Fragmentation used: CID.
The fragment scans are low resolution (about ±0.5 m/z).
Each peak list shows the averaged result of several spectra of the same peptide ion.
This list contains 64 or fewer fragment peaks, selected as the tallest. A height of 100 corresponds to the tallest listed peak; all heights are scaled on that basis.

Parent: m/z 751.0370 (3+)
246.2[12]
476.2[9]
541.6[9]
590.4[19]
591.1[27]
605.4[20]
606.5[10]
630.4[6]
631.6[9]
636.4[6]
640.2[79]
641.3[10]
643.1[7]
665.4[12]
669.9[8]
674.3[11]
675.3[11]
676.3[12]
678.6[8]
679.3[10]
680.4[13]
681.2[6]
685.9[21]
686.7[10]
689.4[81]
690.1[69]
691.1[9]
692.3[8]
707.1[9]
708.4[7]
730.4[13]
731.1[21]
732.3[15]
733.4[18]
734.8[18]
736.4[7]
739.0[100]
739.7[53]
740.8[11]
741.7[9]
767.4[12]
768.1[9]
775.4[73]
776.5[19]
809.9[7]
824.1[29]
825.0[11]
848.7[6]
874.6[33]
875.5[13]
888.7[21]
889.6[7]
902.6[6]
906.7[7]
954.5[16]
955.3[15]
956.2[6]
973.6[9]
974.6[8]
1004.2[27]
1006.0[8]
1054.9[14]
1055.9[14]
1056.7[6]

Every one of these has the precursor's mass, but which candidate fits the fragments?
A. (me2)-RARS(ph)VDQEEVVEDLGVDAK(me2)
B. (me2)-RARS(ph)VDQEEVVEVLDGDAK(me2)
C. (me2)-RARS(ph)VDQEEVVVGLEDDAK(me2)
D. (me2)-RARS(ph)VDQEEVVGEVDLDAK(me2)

Option C: (me2)-RARS(ph)VDQEEVVVGLEDDAK(me2).

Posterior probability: 99%
Peak assignments: 246.2 = y2; 476.2 = y4; 541.6 = b9-H3PO4²⁺; 590.4 = b9²⁺; 605.4 = y5; 606.5 = y5+i; 640.2 = b10²⁺; 678.6 = b5; 689.4 = b11²⁺; 739.0 = b12²⁺; 767.4 = b13²⁺; 775.4 = y7; 776.5 = y7+i; 824.1 = b14²⁺; 874.6 = y8; 875.5 = y8+i; 888.7 = b15²⁺; 973.6 = y9